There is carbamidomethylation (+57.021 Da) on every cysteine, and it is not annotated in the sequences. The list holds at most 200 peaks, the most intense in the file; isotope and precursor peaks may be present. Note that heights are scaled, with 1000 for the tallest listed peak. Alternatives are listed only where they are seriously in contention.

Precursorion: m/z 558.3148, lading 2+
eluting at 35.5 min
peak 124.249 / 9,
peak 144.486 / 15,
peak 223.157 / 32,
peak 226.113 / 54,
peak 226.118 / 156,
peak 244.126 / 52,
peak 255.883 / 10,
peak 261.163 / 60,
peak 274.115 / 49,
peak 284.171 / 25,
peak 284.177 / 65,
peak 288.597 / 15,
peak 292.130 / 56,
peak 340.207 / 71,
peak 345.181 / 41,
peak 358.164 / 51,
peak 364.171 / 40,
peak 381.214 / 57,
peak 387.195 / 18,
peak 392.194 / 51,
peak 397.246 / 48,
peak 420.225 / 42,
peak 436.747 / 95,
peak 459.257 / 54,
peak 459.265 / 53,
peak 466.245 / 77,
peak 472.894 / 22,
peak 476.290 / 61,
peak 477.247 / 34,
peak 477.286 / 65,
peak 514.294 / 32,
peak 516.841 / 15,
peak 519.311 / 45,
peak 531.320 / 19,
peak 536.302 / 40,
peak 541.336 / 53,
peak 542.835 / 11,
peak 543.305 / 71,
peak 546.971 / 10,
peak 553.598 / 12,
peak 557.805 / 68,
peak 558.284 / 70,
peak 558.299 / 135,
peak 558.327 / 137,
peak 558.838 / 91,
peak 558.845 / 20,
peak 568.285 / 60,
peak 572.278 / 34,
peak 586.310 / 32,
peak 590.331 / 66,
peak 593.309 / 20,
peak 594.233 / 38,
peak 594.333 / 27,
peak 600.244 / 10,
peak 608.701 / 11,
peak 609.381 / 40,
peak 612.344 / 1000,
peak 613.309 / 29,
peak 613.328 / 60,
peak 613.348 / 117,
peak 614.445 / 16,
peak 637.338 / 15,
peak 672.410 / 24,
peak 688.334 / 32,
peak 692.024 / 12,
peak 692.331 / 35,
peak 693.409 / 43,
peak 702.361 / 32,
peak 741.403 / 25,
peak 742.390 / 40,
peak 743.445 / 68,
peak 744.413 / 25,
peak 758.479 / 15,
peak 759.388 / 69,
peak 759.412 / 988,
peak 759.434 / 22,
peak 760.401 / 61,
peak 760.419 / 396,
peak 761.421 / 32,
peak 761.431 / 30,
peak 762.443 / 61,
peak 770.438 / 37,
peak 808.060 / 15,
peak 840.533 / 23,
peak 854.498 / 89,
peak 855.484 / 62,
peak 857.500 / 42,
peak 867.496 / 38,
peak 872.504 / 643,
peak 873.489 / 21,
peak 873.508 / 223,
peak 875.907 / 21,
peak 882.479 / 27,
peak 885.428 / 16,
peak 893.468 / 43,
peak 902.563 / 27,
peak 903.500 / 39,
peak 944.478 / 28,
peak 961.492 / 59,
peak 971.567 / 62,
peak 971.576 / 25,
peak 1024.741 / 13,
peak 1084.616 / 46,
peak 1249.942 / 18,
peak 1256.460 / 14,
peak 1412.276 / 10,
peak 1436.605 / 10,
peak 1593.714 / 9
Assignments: b3-H2O 226.12 | b3 244.13 | y2 284.17 | FGS internal 292.13 | y3 397.25 | y8++ 436.75 | y9-H2O++ 477.29 | y6-H2O 594.33 | y6 612.34 | y6 13C 613.35 | y7-H2O 741.40 | y7-NH3 742.39 | y7 759.41 | y7 13C 760.42 | y7 13C2 761.42 | y8-H2O 854.50 | y8-NH3 855.48 | y8 872.50 | y8 13C 873.51 | y9 971.57
Proposed peptides:
1. GSVLFGSALHK 0.99
Monoisotopic mass: 1114.6135 Da; Species: Candidatus Lokiarchaeum; Observed mass: 1114.615 Da; Order not shown by the fragments: G1-S2, G6-A8, H10-K11

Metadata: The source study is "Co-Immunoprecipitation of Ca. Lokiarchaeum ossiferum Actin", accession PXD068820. The sample material stems from Candidatus Lokiarchaeum ossiferum. The digest was prepared with trypsin. MS instrument: timsTOF HT.